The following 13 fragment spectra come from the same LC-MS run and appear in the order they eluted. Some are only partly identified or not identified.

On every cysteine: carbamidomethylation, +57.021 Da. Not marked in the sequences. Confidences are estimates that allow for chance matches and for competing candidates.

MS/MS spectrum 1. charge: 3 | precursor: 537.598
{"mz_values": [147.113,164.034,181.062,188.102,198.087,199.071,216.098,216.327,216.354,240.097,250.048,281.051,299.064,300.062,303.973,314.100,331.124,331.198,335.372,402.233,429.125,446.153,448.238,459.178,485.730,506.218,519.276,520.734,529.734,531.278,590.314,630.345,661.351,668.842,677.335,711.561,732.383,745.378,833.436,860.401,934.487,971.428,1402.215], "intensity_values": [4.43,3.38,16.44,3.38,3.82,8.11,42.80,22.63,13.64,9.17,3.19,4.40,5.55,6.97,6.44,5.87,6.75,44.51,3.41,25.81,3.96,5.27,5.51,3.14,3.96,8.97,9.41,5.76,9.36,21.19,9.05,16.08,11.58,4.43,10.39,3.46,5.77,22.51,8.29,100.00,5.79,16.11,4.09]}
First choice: EQGPQHTTAAAATAEK (prob. 0.90)
Species: Bos taurus
Interpreted peaks: y1 at 147.113, y4 at 448.238, y5 at 519.276, y6 at 590.314, y7 at 661.351, y8 at 732.383, y9 at 833.436, y10 at 934.487, y14++ at 677.335, b2-H2O at 240.097

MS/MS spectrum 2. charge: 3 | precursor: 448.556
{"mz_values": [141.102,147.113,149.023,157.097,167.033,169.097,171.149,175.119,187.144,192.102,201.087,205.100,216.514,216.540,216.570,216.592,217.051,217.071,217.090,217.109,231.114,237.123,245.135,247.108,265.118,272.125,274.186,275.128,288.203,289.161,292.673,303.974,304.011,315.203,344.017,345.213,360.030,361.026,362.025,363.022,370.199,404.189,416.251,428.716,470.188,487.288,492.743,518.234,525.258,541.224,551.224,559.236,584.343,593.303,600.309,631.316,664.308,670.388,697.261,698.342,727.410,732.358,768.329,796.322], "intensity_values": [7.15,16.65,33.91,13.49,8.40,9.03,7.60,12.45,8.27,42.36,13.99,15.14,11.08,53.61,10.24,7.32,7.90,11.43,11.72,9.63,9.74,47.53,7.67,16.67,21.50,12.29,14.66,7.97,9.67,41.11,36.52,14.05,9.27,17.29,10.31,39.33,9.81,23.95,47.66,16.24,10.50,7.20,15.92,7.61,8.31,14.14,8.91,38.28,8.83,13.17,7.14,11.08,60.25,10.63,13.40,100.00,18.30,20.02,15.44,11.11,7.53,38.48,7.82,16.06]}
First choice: ASEAEAAEPAAPTK at M+1 (prob. 0.90)
Species: Bos taurus
Interpreted peaks: y1 at 147.113, y3 at 345.213, y4 at 416.251, y5 at 487.288, y6 at 584.343, y6++ at 292.673, b6 at 559.236, b5-H2O at 470.188, b6-H2O at 541.224

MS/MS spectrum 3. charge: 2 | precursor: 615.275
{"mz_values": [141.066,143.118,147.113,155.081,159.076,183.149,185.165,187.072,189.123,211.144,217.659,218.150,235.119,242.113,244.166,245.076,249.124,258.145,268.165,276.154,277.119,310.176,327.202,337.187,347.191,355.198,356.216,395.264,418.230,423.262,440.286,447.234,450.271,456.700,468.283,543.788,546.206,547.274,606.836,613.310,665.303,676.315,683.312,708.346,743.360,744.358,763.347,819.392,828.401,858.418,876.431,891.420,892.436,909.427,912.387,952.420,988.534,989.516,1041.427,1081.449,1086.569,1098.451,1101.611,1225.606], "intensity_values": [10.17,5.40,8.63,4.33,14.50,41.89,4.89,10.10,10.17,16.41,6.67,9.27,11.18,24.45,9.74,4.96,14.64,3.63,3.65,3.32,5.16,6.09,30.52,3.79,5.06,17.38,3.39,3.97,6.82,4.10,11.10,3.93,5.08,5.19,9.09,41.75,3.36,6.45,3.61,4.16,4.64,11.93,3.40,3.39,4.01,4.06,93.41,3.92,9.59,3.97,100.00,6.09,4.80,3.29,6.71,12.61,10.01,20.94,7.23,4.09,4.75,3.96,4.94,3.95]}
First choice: PHSPTYNDEGL (prob. 0.65)
Interpreted peaks: y2 at 189.123, b2 at 235.119, b6 at 683.312, b8 at 912.387, b8++ at 456.700, b9 at 1041.427, b10 at 1098.451, b6-H2O at 665.303

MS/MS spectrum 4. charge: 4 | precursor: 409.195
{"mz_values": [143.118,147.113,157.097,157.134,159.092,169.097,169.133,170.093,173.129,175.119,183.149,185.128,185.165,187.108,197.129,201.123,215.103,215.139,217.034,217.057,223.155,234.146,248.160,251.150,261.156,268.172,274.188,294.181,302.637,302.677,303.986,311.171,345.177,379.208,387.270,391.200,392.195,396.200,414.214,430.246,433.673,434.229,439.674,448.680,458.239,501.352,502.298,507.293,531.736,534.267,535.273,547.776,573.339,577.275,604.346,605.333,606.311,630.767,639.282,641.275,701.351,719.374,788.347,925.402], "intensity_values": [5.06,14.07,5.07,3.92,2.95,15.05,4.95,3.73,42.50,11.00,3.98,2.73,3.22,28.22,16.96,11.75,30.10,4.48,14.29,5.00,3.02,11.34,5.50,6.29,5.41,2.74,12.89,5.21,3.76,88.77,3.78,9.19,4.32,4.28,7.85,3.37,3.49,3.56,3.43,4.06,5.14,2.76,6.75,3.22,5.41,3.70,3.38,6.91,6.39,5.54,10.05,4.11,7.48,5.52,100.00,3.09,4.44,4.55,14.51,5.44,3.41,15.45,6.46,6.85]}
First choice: GVSLTNHHFYDESK (prob. 0.90)
Species: Bos taurus
Interpreted peaks: y1 at 147.113, y2 at 234.146, y5 at 641.275, y6 at 788.347, y7 at 925.402, y8++ at 531.736, y10++ at 639.282, b2 at 157.097, y3-H2O at 345.177, y10-NH3++ at 630.767

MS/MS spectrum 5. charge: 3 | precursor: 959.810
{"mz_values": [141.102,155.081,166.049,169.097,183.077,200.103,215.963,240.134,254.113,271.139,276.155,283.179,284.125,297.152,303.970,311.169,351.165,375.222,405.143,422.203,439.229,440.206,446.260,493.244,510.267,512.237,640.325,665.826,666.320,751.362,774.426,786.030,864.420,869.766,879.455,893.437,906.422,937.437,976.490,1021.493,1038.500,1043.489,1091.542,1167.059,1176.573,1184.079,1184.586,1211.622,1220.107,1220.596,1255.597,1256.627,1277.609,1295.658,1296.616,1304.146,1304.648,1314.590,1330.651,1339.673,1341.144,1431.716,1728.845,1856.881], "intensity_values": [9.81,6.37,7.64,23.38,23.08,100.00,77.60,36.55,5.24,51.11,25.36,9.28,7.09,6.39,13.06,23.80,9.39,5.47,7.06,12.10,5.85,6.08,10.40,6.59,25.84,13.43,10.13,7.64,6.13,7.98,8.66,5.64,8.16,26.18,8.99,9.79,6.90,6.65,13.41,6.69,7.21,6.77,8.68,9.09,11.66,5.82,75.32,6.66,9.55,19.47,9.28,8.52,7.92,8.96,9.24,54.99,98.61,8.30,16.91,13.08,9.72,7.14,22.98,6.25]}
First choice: AQAPAAPADEVKPAETPAAN(+0.98)SDQTVAVKE (prob. 0.95)
Species: Bos taurus
Interpreted peaks: y2 at 276.155, y3 at 375.222, y4 at 446.260, y7 at 774.426, y9 at 976.490, y13 at 1330.651, y13++ at 665.826, y14 at 1431.716, y17 at 1728.845, y23++ at 1184.586, y24++ at 1220.107, y25++ at 1255.597, y26++ at 1304.146, y26+++ at 869.766, y27++ at 1339.673, y27+++ at 893.437, b2 at 200.103, b3 at 271.139, b5 at 439.229, b6 at 510.267, b11 at 1021.493, b24++ at 1167.059, b2-NH3 at 183.077, b3-NH3 at 254.113, b4-NH3 at 351.165, b5-NH3 at 422.203, b6-NH3 at 493.244, b22-H2O++ at 1043.489, int AP-CO at 141.102, int AP at 169.097, int APA at 240.134, int PAD at 284.125, int APAA at 311.169, int PADEV at 512.237, int PADEVK at 640.325, y26++ isotope at 1304.648

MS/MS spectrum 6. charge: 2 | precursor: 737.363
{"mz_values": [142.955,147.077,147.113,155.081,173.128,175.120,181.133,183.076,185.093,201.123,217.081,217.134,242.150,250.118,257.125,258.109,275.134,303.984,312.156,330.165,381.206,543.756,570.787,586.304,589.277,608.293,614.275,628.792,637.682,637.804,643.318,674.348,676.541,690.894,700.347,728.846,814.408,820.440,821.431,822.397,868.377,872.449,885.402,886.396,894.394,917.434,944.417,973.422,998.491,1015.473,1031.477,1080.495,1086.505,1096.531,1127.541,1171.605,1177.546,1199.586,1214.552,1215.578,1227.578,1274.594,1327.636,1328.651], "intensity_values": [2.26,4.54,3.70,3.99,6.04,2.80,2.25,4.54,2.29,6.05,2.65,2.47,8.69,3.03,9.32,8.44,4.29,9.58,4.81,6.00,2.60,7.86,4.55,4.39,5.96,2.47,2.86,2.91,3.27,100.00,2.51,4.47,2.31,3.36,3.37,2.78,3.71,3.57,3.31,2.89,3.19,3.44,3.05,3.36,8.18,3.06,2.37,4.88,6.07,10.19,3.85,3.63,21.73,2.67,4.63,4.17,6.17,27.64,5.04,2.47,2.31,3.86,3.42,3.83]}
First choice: LSELDDRADALQAG (prob. 0.99)
Interpreted peaks: y2 at 147.077, y3 at 275.134, y10 at 1031.477, b2 at 201.123, b3 at 330.165, b9 at 1015.473, b10 at 1086.505, b10++ at 543.756, b11 at 1199.586, b12 at 1327.636, y3-H2O at 257.125, y3-NH3 at 258.109, y11-NH3 at 1127.541, y12-NH3++ at 628.792, b3-H2O at 312.156, a2 at 173.128, precursor-NH3++ at 728.846, b12 isotope at 1328.651

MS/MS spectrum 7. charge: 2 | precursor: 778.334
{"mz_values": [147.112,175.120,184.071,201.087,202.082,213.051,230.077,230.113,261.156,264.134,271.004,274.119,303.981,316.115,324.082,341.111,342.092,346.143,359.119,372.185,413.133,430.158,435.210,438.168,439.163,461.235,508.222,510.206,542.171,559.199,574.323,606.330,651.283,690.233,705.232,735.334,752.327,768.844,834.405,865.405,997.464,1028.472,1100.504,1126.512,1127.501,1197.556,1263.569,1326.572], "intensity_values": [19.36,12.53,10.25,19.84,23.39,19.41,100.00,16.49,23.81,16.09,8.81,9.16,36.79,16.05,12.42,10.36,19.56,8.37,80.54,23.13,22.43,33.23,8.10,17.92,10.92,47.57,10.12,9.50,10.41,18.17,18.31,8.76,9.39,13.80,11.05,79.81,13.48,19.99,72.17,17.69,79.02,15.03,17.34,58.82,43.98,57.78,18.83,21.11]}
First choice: no peptide assigned

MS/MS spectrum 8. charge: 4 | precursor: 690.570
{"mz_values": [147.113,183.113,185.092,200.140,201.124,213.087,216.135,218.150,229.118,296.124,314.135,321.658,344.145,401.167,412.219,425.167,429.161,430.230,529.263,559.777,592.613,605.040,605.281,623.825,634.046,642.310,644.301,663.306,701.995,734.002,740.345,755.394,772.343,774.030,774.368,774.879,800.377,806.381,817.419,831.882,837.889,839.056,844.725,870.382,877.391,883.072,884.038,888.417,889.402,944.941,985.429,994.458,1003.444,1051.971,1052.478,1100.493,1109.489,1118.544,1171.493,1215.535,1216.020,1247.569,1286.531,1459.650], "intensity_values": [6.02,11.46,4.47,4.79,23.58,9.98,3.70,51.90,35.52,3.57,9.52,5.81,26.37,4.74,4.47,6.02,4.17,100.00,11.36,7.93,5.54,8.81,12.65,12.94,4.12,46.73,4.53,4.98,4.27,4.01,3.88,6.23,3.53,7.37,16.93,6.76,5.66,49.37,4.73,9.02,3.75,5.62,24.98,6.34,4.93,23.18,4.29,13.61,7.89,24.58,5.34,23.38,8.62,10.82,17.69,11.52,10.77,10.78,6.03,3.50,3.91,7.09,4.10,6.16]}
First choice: not identified

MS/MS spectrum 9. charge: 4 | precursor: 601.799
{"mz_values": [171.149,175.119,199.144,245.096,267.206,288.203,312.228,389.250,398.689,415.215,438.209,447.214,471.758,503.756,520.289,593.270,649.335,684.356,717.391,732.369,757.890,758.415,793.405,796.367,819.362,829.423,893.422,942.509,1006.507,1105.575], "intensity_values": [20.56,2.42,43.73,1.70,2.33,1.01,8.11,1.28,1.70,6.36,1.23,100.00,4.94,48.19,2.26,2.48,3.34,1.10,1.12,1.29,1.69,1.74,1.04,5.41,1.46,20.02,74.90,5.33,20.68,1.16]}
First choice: GSDEVLFKVYCVDHTYTTIR at M+1 (prob. 0.70)
Interpreted peaks: y1 at 175.119, y2 at 288.203, y3 at 389.250, y8 at 1006.507, y8++ at 503.756, y9 at 1105.575, y14-NH3++ at 893.422

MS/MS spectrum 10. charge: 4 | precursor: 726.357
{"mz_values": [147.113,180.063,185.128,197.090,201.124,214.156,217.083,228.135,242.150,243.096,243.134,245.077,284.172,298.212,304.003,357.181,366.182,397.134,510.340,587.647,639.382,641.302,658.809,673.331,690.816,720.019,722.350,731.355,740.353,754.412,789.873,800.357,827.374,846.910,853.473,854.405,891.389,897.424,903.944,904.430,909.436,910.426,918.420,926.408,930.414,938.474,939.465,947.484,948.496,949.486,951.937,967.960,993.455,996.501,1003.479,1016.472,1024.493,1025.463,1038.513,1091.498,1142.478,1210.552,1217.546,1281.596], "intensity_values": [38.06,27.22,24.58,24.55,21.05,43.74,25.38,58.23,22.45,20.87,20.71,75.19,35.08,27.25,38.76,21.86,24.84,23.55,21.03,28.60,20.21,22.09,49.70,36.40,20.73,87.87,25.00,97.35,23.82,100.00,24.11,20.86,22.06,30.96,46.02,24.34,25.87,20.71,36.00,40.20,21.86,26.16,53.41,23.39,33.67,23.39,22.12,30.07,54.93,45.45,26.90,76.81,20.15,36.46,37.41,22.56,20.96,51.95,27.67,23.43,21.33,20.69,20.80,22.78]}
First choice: VVHAM(+15.99)DGTAEN(+0.98)GIHPLSSSEVDELIHK (prob. 0.85)
Species: Bos taurus
Interpreted peaks: y1 at 147.113, y2 at 284.172, y4 at 510.340, y5 at 639.382, y6 at 754.412, y7 at 853.473, y16+++ at 587.647, y17++ at 938.474, y19++ at 1038.513, b8 at 827.374, b11 at 1142.478, b20++ at 1025.463, b19-H2O++ at 951.937

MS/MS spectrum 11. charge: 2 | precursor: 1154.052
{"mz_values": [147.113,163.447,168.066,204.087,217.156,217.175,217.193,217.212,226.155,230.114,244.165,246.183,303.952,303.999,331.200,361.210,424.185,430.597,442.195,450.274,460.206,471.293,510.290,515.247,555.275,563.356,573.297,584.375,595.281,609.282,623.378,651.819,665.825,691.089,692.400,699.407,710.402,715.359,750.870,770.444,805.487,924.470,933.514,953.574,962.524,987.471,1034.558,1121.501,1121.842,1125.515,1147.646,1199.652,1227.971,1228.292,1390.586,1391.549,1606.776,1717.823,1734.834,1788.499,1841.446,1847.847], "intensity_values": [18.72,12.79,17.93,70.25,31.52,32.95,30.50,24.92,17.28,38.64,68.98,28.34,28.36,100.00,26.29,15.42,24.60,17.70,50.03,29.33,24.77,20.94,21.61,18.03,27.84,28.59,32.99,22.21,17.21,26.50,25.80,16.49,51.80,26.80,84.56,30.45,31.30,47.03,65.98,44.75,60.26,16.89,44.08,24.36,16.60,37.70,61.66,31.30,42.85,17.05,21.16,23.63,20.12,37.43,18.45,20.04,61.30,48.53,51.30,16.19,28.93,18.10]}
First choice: ETTQIQDN(+0.98)NDITYADLNLPK (prob. 0.55); ETTQIQDNN(+0.98)DITYADLNLPK (prob. 0.40)
Same sequence; the site is what is uncertain.
Species: Bos taurus
Interpreted peaks (best match): y1 at 147.113, y2 at 244.165, y4 at 471.293, y5 at 584.375, y6 at 699.407, y7 at 770.444, y8 at 933.514, y9 at 1034.558, y10 at 1147.646, y14 at 1606.776, y15 at 1734.834, y16++ at 924.470, b4 at 460.206, b5 at 573.297, y2-H2O at 226.155, y15-NH3 at 1717.823, b4-H2O at 442.195, b5-H2O at 555.275

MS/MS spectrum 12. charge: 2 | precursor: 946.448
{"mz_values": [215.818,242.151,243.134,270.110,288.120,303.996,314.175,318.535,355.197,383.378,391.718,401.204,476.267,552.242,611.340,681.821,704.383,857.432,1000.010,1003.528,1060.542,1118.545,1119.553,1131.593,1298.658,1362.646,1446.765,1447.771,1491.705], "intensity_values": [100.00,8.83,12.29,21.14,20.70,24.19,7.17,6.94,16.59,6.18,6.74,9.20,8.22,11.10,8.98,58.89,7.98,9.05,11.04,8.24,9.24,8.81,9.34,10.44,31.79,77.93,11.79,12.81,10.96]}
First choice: ESALEPM(+15.99)N(+0.98)GEIIDDTLK (prob. 0.75); ESALEP(+15.99)MN(+0.98)GEIIDDTLK (prob. 0.10)
Same sequence; the site is what is uncertain.
Species: Bos taurus
Interpreted peaks (best match): y4 at 476.267, y6 at 704.383, y9 at 1003.528, y10 at 1118.545, y12 at 1362.646, y12++ at 681.821, y13 at 1491.705, b3 at 288.120, b4 at 401.204, b3-H2O at 270.110, int LE at 243.134, y10 isotope at 1119.553

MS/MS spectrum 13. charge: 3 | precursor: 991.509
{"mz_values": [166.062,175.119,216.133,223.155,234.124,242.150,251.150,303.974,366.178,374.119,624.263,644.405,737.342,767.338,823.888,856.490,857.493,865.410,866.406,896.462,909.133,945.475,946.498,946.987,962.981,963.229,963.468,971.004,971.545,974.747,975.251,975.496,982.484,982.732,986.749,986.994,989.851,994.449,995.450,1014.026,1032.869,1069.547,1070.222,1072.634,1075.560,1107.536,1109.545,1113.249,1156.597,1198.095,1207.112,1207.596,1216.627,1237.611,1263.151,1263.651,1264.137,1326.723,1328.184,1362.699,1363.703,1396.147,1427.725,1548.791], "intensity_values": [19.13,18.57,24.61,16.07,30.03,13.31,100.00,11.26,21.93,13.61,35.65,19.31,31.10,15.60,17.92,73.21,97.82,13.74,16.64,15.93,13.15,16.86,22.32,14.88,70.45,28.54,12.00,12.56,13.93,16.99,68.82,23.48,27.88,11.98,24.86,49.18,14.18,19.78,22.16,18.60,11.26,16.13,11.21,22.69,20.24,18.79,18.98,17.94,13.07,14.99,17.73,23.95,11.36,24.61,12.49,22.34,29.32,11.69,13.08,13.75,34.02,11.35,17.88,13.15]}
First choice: NPPSARN(+0.98)GGHETDAQILELNQQLLDLK (prob. 0.20); VFVGKECIGGCTDLVNIHERGELLTR (prob. 0.20); N(+0.98)PPSARNGGHETDAQILELNQQLLDLK (prob. 0.05)
Interpreted peaks (best match): y7 at 857.493, y8 at 971.545, b15++ at 767.338, b16++ at 823.888

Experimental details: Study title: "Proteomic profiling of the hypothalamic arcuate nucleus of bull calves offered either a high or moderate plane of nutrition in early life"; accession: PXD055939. In terms of species, the sample is from Bos taurus. Tissue homogenised with beads, protein extracted and digested with the PreOmics iST kit; peptides in 3% acetonitrile/0.1% formic acid analysed by label-free nanoLC-MS/MS on an M-Class UPLC coupled to a Q Exactive HF-X; MaxQuant/Andromeda search. Experimental condition: material: hypothalamic arcuate nucleus. Proteins were proteolysed with trypsin. The technique used to fragment the peptides was HCD.